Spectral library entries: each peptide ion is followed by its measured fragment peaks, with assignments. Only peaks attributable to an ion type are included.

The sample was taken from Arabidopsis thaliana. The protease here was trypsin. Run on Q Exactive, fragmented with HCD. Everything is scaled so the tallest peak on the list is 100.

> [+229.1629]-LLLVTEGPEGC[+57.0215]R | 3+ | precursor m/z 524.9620
102.054 3 imm. E
155.081 5 GP internal
175.119 10 y1
183.113 4 VT-H2O internal
187.071 2 EG internal
199.107 3 PE-CO internal
201.124 3 VT internal
203.102 9 TE-CO internal
213.086 3 TE-H2O internal
218.059 1 GC[+57.0215] internal
227.103 6 PE internal
230.170 15 tag ion
231.097 9 TE internal
266.111 2 EGP-H2O internal
284.124 3 EGP internal
288.117 4 TEG internal
300.632 4 y5-H2O^2+
309.636 18 y5^2+
315.258 6 a1
318.123 2 y2-NH3
329.141 1 y6-H2O^2+
335.149 2 y2
338.147 4 y6^2+
343.253 28 b1
375.144 5 y3-NH3
392.170 30 y3
428.339 3 a2
456.338 48 b2
503.202 5 y4-H2O
521.214 19 y4
541.429 6 a3
569.422 100 b3
601.244 5 y5-NH3
618.265 37 y5
658.263 5 y6-NH3
668.495 32 b4
675.287 60 y6
751.529 19 b5-H2O
769.538 14 b5
786.318 7 y7-H2O
804.329 21 y7
880.568 2 b6-H2O
887.373 1 y8-H2O
898.577 4 b6
905.377 20 y8
955.602 4 b7
Estimated confidence: 90%

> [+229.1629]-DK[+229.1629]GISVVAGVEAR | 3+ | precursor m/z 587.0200
158.092 10 y1-NH3
175.119 39 y1
230.170 100 tag ion
246.156 40 y2
317.201 5 a1
345.196 12 b1
380.242 6 b3^2+
436.784 8 b4^2+
480.299 19 b5^2+
529.835 24 b6^2+
531.289 7 y5
581.015 8 precursor-H2O^3+
602.326 14 y6
614.885 16 b8^2+
643.398 37 b9^2+
692.929 9 b10^2+
701.393 18 y7
707.933 13 y12^2+
757.454 20 b11^2+
887.492 11 y9
1000.574 18 y10
Estimated confidence: 99%

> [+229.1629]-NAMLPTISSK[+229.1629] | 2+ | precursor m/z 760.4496
199.108 1 PT internal
230.170 37 tag ion
312.190 1 LPT internal
316.216 5 a1
344.212 20 b1
376.275 12 y1
387.255 9 a2
399.226 1 PTIS internal
415.249 31 b2
463.307 11 y2
518.296 10 a3
529.265 2 b3-NH3
546.290 73 b3
550.339 23 y3
631.381 11 a4
642.346 2 b4-NH3
659.375 61 b4
663.425 9 y4
751.442 5 precursor-H2O^2+
751.939 12 precursor-NH3^2+
756.431 1 b5
764.472 7 y5
839.466 2 b6-H2O
843.519 4 y6-H2O
857.470 8 b6
861.524 100 y6
952.549 2 b7-H2O
970.557 7 b7
974.608 18 y7
1057.590 3 b8
1105.644 10 y8
1144.615 2 b9
1176.689 7 y9
Estimated confidence: 99%

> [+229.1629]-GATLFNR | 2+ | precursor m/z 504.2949
112.086 5 imm. R-NH3
120.081 64 imm. F
158.092 16 y1-NH3
175.119 69 y1
230.170 49 tag ion
272.134 27 y2-NH3
287.190 10 b1
289.160 6 y2
330.230 7 a2
358.227 15 b2
419.198 12 y3-NH3
431.277 7 a3
436.227 7 y3
441.262 8 b3-H2O
459.275 61 b3
495.290 10 precursor-H2O^2+
495.782 28 precursor-NH3^2+
544.362 25 a4
549.310 6 y4
554.346 12 b4-H2O
572.359 100 b4
650.360 11 y5
719.429 46 b5
721.399 8 y6
Estimated confidence: 99%

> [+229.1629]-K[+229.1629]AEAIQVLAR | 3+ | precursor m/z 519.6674
158.093 5 y1-NH3
175.119 22 y1
229.129 4 y2-NH3
230.170 100 tag ion
294.217 4 b1^2+
377.230 4 y7-NH3^2+
394.257 12 b3^2+
429.777 11 b4^2+
458.311 4 y4
486.318 15 b5^2+
550.347 41 b6^2+
586.366 8 y5
599.882 19 b7^2+
656.429 4 b8^2+
770.488 6 y7
970.572 7 y9
Estimated confidence: 99%